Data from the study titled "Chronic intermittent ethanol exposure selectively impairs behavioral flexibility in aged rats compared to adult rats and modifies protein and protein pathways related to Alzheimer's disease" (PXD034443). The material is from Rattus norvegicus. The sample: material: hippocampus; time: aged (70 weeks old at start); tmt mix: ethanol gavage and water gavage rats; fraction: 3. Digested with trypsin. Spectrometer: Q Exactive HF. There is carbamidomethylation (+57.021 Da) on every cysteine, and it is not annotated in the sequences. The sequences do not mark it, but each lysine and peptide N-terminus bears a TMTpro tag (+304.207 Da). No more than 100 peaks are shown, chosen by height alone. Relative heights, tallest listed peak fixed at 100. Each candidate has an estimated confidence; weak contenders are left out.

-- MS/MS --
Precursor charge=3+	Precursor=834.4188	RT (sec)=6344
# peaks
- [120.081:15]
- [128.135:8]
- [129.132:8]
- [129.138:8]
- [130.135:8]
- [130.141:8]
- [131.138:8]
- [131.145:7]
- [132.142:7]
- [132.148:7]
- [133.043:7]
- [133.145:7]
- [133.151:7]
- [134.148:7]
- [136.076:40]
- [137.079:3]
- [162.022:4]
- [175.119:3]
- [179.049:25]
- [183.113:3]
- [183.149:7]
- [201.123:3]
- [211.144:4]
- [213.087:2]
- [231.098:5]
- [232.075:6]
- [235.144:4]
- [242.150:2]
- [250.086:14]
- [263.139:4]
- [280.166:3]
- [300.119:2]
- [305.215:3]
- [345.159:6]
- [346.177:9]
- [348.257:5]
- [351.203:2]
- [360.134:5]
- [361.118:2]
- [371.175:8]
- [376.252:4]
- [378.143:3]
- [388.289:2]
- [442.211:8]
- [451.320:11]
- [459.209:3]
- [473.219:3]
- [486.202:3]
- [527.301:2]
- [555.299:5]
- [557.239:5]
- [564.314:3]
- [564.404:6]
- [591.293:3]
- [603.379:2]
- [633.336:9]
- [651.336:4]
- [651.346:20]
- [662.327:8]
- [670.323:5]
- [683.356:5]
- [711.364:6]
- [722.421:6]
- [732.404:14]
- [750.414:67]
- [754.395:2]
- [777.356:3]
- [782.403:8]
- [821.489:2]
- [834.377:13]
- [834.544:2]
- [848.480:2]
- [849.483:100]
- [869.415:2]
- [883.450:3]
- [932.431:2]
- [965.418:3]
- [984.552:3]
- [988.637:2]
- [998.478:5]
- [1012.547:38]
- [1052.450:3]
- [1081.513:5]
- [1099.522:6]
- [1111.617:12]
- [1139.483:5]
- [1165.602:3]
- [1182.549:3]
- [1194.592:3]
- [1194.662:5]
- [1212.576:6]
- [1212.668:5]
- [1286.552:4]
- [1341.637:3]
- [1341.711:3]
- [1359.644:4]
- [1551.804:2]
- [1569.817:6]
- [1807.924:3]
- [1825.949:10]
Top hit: AMGSVVYVTEIDPICALQAC (prob. 99%)
Precursor mass error: +0.4 ppm | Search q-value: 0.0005 | From protein: Adenosylhomocysteinase-like 2 (Ahcyl2, A0A8I6ABA9) | Residues: 451-470 | Organism: Rattus norvegicus | Measured neutral mass: 2500.235 Da | Stretches of unproven order: M2-G3, I11-D12, P13-L17
Interpreted peaks: 849.48 b6, 750.41 b5, 136.08 immonium Y, 1012.55 b7, 179.05 y1, 651.35 b4, 250.09 y2, 732.40 b5-H2O, 1111.62 b8, 633.34 b4-H2O, 128.14 tag reporter, 129.14 tag reporter, 371.18 int. PIC, 130.14 tag reporter, 442.21 int. PICA, 129.13 tag reporter, 130.14 tag reporter, 131.14 tag reporter, 132.15 tag reporter, 133.15 tag reporter, 133.15 tag reporter, 132.14 tag reporter, 131.15 tag reporter, 133.04 immonium C(cam), 183.15 int. PI-CO, 134.15 tag reporter, 345.16 int. ICA, 1569.82 b12, 232.08 y2-H2O, 722.42 a5, 555.30 int. PICAL, 231.10 int. TE, 683.36 int. PICALQ, 1212.67 b9, 360.13 y3-H2O, 348.26 a1, 1194.66 b9-H2O, 376.25 b1, 235.14 int. VY-CO, 211.14 int. PI, 263.14 int. VY, 305.22 whole tag, 137.08 immonium Y 13C, 201.12 int. VT, 378.14 y3, 486.20 int. DPIC, 459.21 int. TEID, 984.55 a7, 183.11 int. VT-H2O, 1341.71 b10, 564.31 b3, 473.22 y4-H2O, 932.43 y8, 821.49 a6, 361.12 y3-NH3, 242.15 int. LQ, 213.09 int. DP, 1551.80 b12-H2O